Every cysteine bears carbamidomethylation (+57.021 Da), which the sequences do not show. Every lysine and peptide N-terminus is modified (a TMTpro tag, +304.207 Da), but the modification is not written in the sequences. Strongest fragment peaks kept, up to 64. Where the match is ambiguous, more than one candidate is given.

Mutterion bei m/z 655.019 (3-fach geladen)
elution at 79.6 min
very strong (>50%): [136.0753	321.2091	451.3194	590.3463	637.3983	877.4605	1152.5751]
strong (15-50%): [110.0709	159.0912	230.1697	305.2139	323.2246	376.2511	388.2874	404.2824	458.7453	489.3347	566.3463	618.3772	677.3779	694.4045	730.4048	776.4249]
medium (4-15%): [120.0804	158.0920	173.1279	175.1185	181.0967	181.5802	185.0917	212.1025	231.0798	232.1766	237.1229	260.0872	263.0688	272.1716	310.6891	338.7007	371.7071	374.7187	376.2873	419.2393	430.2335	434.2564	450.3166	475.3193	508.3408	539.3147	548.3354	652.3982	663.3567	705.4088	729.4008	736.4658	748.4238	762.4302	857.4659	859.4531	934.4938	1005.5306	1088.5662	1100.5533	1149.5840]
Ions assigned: y1+ 451.32, y2+ 566.35, y3+ 694.40, y4+ 857.47, b1+ 404.28, b2+ 475.32, b3+ 590.35, b4+ 776.42, b6+ 934.49, b7+ 1005.53, y2-H2O+ 548.34, y3-NH3+ 677.38, y3-H2O++ 338.70, b8-H2O+ 1088.57, a1+ 376.29, imm Y 136.08, imm W 159.09, cleaved tag 305.21
Candidate: VADWTGATYQDK
Assignment confidence: confident, 99%
Molecular formula: C76[13C]14H137N17[15N]4O27; Bond coverage: 10 of 11; From protein: Eukaryotic translation initiation factor 3 subunit D (Eif3d, O70194); Residues: 42-53; Species: Mus musculus; Measured neutral mass: 1962.035 Da

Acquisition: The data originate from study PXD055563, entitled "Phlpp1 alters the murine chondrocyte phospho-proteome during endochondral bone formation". Sample organism: Mus musculus. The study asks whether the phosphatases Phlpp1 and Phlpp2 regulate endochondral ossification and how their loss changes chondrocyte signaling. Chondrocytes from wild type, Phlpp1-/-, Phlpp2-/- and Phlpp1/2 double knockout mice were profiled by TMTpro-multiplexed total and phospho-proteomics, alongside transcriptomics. Conditions of this sample: material: chondrocytes; extract: total protein (unenriched); fraction: 06. Proteolysis: trypsin. Run on Orbitrap Fusion Lumos.